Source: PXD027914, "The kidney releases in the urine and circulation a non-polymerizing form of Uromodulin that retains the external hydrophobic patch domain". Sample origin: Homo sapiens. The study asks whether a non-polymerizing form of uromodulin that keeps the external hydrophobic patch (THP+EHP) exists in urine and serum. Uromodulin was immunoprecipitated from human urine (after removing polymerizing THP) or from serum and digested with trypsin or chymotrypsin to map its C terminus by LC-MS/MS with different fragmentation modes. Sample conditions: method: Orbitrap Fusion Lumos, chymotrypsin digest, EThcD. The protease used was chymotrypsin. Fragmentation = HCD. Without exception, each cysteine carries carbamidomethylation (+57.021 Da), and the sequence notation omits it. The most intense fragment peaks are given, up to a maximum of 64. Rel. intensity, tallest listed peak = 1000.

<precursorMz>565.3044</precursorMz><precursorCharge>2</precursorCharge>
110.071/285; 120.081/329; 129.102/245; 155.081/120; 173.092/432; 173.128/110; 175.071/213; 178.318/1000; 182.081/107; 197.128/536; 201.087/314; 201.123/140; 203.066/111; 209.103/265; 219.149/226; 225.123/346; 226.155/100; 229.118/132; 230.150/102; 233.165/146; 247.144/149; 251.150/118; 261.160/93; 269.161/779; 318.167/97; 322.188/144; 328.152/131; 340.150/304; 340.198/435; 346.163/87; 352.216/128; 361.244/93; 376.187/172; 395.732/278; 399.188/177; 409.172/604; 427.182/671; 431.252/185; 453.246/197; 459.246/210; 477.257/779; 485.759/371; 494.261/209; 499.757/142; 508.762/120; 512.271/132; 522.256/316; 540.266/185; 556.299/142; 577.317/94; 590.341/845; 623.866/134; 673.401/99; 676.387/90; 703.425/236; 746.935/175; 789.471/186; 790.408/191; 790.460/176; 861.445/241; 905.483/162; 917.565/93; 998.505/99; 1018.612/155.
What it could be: {"[Gln->pyro-Glu]-QLDSLLHAHL": "99%"}
Mods: cyclisation to pyroglutamate on the N-terminus | Elemental formula: C51H80N14O15 | Share of listed intensity explained: 63% | Backbone bonds with an ion: 8 of 9 | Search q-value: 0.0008 | Source protein: IgGFc-binding protein (FCGBP, Q9Y6R7) | Species: Homo sapiens | Precursor neutral mass: 1128.594 Da | Residues the ladder does not order: Q1-L2
Matched peaks: 269.161 (y2+ +HL), 340.198 (y3+ +A), 477.257 (y4+ +H), 590.341 (y5+ +L), 703.425 (y6+ +L), 352.216 (y6++), 790.460 (y7+ +S), 395.732 (y7++), 905.483 (y8+ +D), 453.246 (y8++), 225.123 (b2+ +[Gln->pyro-Glu]-QL), 340.150 (b3+ +D), 427.182 (b4+ +S), 540.266 (b5+ +L), 790.408 (b7+ +LH), 861.445 (b8+ +A), 998.505 (b9+ +H), 499.757 (b9++), 251.150 (y2-H2O+), 322.188 (y3-H2O+), 459.246 (y4-H2O+), 409.172 (b4-H2O+), 522.256 (b5-H2O+), 197.128 (a2+), 399.188 (a4+), 512.271 (a5+), 556.299 (parent-H2O++), 173.128 (internal SL-CO), 175.071 (internal DS-CO), 201.123 (internal SL), 203.066 (internal DS), 209.103 (internal HA), 229.118 (internal LD), 346.163 (internal HAH), 110.071 (H immonium)